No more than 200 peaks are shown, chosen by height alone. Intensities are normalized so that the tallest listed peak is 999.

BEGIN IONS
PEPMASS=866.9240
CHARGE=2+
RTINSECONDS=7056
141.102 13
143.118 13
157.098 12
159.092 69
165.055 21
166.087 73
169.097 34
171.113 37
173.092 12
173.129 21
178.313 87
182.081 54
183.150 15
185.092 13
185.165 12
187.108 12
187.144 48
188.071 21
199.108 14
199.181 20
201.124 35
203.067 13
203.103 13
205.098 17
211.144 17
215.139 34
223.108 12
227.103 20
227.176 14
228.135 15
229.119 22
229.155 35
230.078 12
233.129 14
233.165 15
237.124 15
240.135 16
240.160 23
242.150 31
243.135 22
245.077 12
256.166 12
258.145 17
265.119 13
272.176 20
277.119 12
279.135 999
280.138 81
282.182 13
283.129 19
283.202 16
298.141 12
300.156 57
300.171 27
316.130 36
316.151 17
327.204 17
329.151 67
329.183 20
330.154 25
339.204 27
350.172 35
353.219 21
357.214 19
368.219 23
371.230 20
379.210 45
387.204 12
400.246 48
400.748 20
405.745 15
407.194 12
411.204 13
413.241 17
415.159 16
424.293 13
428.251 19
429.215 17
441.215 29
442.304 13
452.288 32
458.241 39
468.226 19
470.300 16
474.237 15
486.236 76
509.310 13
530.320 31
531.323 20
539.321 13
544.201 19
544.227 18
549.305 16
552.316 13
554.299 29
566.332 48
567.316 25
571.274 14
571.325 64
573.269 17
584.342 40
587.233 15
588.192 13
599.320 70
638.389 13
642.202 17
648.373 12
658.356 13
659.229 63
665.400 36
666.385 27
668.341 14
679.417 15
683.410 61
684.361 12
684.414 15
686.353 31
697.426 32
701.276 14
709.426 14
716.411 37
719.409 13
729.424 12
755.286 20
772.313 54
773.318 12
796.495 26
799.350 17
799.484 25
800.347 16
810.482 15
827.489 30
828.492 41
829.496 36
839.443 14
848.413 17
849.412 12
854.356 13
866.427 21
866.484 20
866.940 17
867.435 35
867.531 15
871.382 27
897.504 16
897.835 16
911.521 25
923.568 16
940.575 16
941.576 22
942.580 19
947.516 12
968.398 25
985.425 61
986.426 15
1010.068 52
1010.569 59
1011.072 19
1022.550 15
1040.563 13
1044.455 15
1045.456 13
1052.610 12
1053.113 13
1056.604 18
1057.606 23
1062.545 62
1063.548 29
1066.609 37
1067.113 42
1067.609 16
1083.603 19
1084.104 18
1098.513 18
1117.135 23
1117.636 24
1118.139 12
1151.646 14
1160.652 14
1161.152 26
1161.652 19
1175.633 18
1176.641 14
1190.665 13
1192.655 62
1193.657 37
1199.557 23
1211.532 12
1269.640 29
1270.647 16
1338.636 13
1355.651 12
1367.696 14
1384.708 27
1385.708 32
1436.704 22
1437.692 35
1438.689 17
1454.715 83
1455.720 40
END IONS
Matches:
  VGVTINVLDENDNAPY, probability 0.99
PTMs: none
Intensity explained: 34%
Bonds covered: 13 of 15
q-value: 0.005
From protein: Protocadherin-1 (PCDH1, Q08174)
Protein's organism: Homo sapiens
Measured neutral mass: 1731.833 Da
Peak labels: 157.10 b2, 182.08 y1, 240.14 int GVT-H2O, 256.17 b3, 258.15 int GVT, 279.14 y2, 280.14 y2 13C, 327.20 int INV, 329.18 int TIN, 339.20 b4-H2O, 350.17 y3, 357.21 b4, 371.23 int GVTI, 415.16 int NDNA, 428.25 int VTIN, 442.30 a5, 452.29 b5-H2O, 470.30 b5, 566.33 b6-H2O, 567.32 b6-NH3, 584.34 b6, 665.40 b7-H2O, 666.39 b7-NH3, 683.41 b7, 684.41 b7 13C, 796.50 b8, 911.52 b9, 1022.55 b10-H2O, 1040.56 b10, 1269.64 b12, 1270.65 b12 13C, 1436.70 b14-H2O, 1437.69 b14-NH3, 1438.69 b14-NH3 13C, 1454.72 b14, 1455.72 b14 13C

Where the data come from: The sample originates from Homo sapiens. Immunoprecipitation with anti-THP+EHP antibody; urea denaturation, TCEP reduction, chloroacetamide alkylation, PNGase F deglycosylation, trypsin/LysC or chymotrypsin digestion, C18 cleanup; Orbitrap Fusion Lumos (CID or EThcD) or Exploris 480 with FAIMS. Recorded for this sample: method: Orbitrap Fusion Lumos, chymotrypsin digest, EThcD. For digestion, chymotrypsin was used. The technique used to fragment the peptides was HCD.